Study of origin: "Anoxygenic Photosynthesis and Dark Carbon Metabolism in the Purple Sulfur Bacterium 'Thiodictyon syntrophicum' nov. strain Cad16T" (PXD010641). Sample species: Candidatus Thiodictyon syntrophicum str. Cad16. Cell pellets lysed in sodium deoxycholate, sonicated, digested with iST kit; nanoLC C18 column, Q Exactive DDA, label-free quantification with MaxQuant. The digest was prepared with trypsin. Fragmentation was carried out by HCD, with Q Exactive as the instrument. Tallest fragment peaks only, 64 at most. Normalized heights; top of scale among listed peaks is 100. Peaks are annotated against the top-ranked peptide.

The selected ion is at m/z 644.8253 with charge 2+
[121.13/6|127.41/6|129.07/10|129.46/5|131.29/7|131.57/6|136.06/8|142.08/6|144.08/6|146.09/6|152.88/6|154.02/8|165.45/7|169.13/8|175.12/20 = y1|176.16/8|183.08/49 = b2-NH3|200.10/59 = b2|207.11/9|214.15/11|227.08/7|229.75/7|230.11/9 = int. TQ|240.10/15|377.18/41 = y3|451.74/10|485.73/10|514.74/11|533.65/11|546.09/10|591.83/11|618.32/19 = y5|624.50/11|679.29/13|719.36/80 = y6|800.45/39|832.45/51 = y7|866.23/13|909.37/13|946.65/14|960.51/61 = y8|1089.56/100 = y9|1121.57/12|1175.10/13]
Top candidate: AQEQLTQISDR (0.90)
Molecular formula: C52H89N17O21; Precursor error: -4.5 ppm; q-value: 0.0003; Source protein: Toxic anion resistance protein (THSYN_22235, A0A2K8UCS5); Protein positions: 64-74; Organism: Candidatus Thiodictyon; Precursor neutral mass: 1287.636 Da